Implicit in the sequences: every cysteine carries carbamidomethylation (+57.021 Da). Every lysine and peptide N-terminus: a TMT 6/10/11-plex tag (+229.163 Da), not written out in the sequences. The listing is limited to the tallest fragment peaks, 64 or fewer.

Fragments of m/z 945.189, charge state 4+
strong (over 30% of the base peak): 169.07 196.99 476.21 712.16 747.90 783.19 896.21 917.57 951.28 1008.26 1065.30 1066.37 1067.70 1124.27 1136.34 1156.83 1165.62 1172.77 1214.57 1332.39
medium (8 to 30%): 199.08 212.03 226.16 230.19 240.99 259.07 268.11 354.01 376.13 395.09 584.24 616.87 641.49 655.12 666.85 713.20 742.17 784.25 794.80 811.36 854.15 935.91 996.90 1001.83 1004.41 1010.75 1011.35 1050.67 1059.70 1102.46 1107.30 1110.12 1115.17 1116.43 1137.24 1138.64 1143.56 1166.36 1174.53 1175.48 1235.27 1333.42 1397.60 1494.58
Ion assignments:
y4+: 655.12
y5+: 712.16
y6+: 783.19
y7+: 854.15
y8+: 951.28
y8++: 476.21
y9+: 1008.26
y10+: 1065.30
y11+: 1136.34
y12+: 1235.27
y13+: 1332.39
y13++: 666.85
y22+++: 747.90
b3+: 584.24
b8+: 1166.36
b19++: 1116.43
b20++: 1172.77
b6-H3PO4+: 811.36
b19-H3PO4++: 1067.70
b20-H3PO4++: 1124.27
b21-H3PO4++: 1174.53
y5+ isotope: 713.20
y6+ isotope: 784.25
y10+ isotope: 1066.37
y11+ isotope: 1137.24
y13+ isotope: 1333.42
Ranked matches:
  LQLGTS[+79.9663]QEGQGQTASHGELLTPVAGGPAAGCCCR (50%)
  LQLGTSQEGQGQTAS[+79.9663]HGELLTPVAGGPAAGCCCR (20%)
  LQLGT[+79.9663]SQEGQGQTASHGELLTPVAGGPAAGCCCR (15%)
  LQLGTSQEGQGQT[+79.9663]ASHGELLTPVAGGPAAGCCCR (10%)

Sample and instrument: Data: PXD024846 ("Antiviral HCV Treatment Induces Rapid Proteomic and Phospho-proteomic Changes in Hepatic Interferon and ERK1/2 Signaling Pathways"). Source species: Homo sapiens. Recorded for this sample: material: liver biopsy; clinical group: chronic hepatitis C virus infection; treatment: before and after direct-acting antiviral therapy mixed in TMT plex. Data were collected on Orbitrap Fusion. The fragment scans are low resolution (about ±0.5 m/z).